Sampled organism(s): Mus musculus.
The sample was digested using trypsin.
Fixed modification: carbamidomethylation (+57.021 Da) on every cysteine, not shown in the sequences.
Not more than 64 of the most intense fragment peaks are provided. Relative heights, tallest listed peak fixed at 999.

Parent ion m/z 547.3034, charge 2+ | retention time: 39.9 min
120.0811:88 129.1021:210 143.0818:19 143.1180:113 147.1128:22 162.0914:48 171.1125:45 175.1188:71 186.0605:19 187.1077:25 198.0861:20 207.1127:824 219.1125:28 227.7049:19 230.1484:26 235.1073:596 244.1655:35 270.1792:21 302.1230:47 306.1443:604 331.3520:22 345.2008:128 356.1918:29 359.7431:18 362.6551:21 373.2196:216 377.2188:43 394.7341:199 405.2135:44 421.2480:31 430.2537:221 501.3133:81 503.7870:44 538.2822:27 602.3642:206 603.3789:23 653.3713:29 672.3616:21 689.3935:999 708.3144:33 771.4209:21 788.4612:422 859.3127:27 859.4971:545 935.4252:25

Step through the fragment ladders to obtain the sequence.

The uncharged mass of the precursor at m/z 547.3034 (2+) is 1092.592 Da.

Here is the y series, read from the C-terminus and starting from water plus a proton (19.018):
y1 175.1188: +156.1010 = R
y3 373.2196: +198.1008 = maybe P + T; order not shown
y4 501.3133: +128.0937 = K
y5 602.3642: +101.0509 = T
y6 689.3935: +87.0293 = S
y7 788.4612: +99.0677 = V
y8 859.4971: +71.0359 = A
From the final y ion to the whole peptide (MH+): 234.10 = maybe A + Y, or F + S, or H + P; order not shown

b ions in order from the N-terminus, measured from a proton (1.007):
b2 235.1073: +234.1000 = maybe A + Y, or F + S, or H + P; order not shown
b3 306.1443: +71.0370 = A
b4 405.2135: +99.0692 = V

The steps fix [gap 234.1000]AVSTK[gap 198.1008]R, where a mass stands for residues that they leave open.

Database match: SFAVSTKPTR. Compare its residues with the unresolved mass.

Gap 234.1000 -> SF (234.100)
Gap 198.1008 -> PT (198.100)
Its calculated mass is 1092.593 Da, and the precursor gives 1092.592.

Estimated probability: 0.99
Identified fragments:
y1	175.1188
y3	373.2196
y4	501.3133
y5	602.3642
y6	689.3935
y6^2+	345.2008
y7	788.4612
y7^2+	394.7341
y8	859.4971
y8^2+	430.2537
y9^2+	503.7870
b2	235.1073
b3	306.1443
b4	405.2135
y3-17	356.1918
y6-17	672.3616
y8-18^2+	421.2480
a2	207.1127
a4	377.2188
internal AV-28	143.1180
internal AV	171.1125
internal VS	187.1077
internal FA	219.1125
internal TK	230.1484
F immonium	120.0811